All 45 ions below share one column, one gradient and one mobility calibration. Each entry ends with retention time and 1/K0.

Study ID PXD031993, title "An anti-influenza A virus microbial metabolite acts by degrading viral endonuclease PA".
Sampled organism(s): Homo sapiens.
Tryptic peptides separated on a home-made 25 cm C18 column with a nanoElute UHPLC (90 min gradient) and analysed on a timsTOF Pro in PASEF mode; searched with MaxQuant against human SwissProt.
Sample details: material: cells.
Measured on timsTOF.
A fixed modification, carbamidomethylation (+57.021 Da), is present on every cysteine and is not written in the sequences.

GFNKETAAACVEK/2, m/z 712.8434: 12.3 min, 1/K0 0.994
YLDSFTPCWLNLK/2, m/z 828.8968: 79.0 min, 1/K0 1.070
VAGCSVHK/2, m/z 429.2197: 4.5 min, 1/K0 0.787
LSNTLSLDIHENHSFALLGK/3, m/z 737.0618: 57.3 min, 1/K0 0.977
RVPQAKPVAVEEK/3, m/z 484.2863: 8.5 min, 1/K0 0.882
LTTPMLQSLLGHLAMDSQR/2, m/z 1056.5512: 81.3 min, 1/K0 1.323
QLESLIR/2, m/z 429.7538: 32.6 min, 1/K0 0.806
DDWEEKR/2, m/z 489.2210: 8.4 min, 1/K0 0.817
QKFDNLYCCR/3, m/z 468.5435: 21.1 min, 1/K0 0.775
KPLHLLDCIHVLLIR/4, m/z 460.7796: 65.7 min, 1/K0 0.854
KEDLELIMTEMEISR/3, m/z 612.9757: 68.1 min, 1/K0 0.914
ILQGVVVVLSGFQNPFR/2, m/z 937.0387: 87.4 min, 1/K0 1.156
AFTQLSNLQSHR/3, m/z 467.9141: 27.6 min, 1/K0 0.765
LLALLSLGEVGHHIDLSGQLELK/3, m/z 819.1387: 79.6 min, 1/K0 1.065
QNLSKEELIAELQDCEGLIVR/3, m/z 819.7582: 69.2 min, 1/K0 0.951
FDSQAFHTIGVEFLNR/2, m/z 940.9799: 67.0 min, 1/K0 1.161
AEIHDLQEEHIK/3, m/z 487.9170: 15.1 min, 1/K0 0.785
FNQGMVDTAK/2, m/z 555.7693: 17.2 min, 1/K0 0.912
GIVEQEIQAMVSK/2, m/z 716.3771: 65.0 min, 1/K0 1.017
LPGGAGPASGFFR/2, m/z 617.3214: 50.1 min, 1/K0 0.935
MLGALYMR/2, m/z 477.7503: 44.9 min, 1/K0 0.849
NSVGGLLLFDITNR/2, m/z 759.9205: 80.0 min, 1/K0 1.034
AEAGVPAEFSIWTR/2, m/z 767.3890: 66.1 min, 1/K0 1.025
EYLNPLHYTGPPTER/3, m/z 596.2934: 43.1 min, 1/K0 0.844
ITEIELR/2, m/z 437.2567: 30.5 min, 1/K0 0.826
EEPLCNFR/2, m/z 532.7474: 28.5 min, 1/K0 0.856
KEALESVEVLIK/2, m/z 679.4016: 48.6 min, 1/K0 0.988
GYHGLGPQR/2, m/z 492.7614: 9.0 min, 1/K0 0.840
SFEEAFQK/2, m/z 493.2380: 27.0 min, 1/K0 0.827
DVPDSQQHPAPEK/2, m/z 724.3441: 7.5 min, 1/K0 0.980
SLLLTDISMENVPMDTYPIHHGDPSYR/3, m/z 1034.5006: 69.5 min, 1/K0 1.092
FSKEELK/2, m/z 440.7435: 8.4 min, 1/K0 0.817
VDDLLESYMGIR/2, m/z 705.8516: 69.3 min, 1/K0 0.999
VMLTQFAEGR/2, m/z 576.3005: 42.5 min, 1/K0 0.902
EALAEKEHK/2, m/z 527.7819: 3.6 min, 1/K0 0.860
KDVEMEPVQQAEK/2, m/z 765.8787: 14.3 min, 1/K0 1.004
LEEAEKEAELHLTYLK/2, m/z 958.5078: 40.6 min, 1/K0 1.207
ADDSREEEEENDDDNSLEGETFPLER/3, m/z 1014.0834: 44.8 min, 1/K0 1.004
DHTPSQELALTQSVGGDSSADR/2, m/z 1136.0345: 34.5 min, 1/K0 1.216
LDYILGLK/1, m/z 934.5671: 56.2 min, 1/K0 1.114
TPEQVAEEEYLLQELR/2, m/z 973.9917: 70.1 min, 1/K0 1.157
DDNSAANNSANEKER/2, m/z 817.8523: 6.5 min, 1/K0 1.021
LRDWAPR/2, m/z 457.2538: 14.6 min, 1/K0 0.815
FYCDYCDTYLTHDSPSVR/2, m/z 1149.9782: 42.1 min, 1/K0 1.213
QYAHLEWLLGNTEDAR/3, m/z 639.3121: 59.5 min, 1/K0 0.902